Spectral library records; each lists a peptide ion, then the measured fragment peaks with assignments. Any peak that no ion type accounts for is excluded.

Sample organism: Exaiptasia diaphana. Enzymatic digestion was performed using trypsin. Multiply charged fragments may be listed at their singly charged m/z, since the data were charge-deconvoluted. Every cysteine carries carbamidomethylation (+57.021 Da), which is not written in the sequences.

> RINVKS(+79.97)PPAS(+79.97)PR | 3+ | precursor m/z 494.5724
175.119 11 y1
272.171 55 y2
352.659 9 y6^2
483.307 14 b4
509.283 24 y5-H3PO4
606.338 13 y6-H3PO4
607.262 14 y5
611.398 100 b5
680.421 30 b6-H3PO4
773.331 36 y7-H3PO4
Certainty: 99%

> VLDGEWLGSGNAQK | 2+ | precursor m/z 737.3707
129.102 6 y1-H2O
130.086 3 y1-NH3
147.113 10 y1
159.092 3 imm(W)
185.165 43 a2
187.071 3 int GE
213.160 24 b2
229.119 3 int LD
275.172 5 y2
286.139 5 int LDG
302.098 13 int DGE
328.187 5 b3
346.210 3 y3
385.211 3 b4
415.184 3 int LDGE
514.253 4 b5
517.271 4 y5
604.306 9 y6
643.312 3 y7-H2O
661.326 100 y7
672.338 4 a6
700.328 11 b6
774.409 59 y8
813.410 5 b7
960.489 76 y9
1089.528 4 y10
1146.553 30 y11
1261.578 84 y12
Certainty: 99%

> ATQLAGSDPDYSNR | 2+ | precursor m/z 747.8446
129.067 4 int AG
145.098 5 a2
155.082 14 b2-H2O
173.093 3 b2
175.120 6 y1
212.104 5 int TQ-H2O
214.156 4 int QL-CO
230.114 6 int TQ
242.151 3 int QL
283.141 20 b3-H2O
301.152 11 b3
313.189 1 int QLA
325.187 1 int TQL-H2O
343.200 2 int TQL
376.195 4 y3
414.237 4 b4
467.262 1 b5-H2O
539.259 30 y4
733.324 1 y6-H2O
734.315 3 y6-NH3
751.340 100 y6
866.365 4 y7
953.403 1 y8
992.411 1 y9-H2O
993.396 1 y9-NH3
1010.421 30 y9
1081.459 30 y10
1194.541 11 y11
Certainty: 99%

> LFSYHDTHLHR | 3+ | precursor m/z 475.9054
110.072 65 imm(H)
120.081 100 imm(F)
136.076 23 imm(Y)
175.119 60 y1
233.165 36 a2
239.115 3 int TH
253.094 31 int HD
312.178 25 y2
354.141 5 int HDT
425.263 17 y3
467.224 9 int DTHL
503.189 8 int SYHD
539.763 9 y8^2
562.321 30 y4
663.369 61 y5
778.397 61 y6
915.455 78 y7
Certainty: 99%